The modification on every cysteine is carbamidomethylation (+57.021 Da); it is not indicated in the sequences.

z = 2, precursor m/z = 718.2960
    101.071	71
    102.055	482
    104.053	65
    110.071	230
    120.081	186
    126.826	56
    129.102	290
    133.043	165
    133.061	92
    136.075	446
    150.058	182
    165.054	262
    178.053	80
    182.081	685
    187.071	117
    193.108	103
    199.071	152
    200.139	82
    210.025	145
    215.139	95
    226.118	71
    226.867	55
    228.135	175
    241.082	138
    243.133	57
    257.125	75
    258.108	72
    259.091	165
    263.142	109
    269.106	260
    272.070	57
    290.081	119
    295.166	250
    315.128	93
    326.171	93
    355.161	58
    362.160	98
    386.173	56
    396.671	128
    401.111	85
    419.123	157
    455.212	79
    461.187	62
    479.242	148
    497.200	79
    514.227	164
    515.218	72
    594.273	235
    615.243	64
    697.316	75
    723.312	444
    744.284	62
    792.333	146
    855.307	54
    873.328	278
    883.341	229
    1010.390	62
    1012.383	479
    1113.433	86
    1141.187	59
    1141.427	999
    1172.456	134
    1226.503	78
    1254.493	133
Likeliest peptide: HMPLDECEELY (99%)
Chemical formula: C61H90N14O22S2
Calculated mass: 1434.5796 Da
Precursor mass error: -1.5 ppm
Share of listed intensity explained: 61%
From protein: Calcium-independent phospholipase A2-gamma (PNPLA8, Q9NP80)
Residues: 496-506
Species: Homo sapiens
Stretches of unproven order: H1-M2, P3-L4
Fragment ions: Imm-E (102.055); Imm-M (104.053); Imm-H (110.071); Imm-C(cam) (133.043); Imm-Y (136.075); y1 (182.081); int EL-CO (215.139); int EE-H2O (241.082); int EL (243.133); int EE (259.091); b2 (269.106); int EC-H2O (272.070); int EC (290.081); y2 (295.166); int PLD (326.171); b6^2 (362.160); int ECE-H2O (401.111); int ECE (419.123); int PLDE (455.212); b4 (479.242); b5 (594.273); int PLDEC (615.243); b6 (723.312); int PLDECE (744.284); b7 (883.341); b8 (1012.383); a9 (1113.433); b9 (1141.427)

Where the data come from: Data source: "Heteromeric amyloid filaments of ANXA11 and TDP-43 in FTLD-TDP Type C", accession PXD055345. Taxon: Homo sapiens. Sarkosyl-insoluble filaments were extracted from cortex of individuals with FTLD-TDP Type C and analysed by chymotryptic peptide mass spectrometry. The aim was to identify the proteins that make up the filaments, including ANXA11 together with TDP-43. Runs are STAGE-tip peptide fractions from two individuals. Sample conditions: material: prefrontal cortex, sarkosyl-insoluble filament extract; clinical group: FTLD-TDP type C; extract: sarkosyl-insoluble, chymotrypsin digest; fraction: 1. Peptides were generated by digestion with chymotrypsin. Spectra were acquired by HCD fragmentation; the instrument was Q Exactive Plus.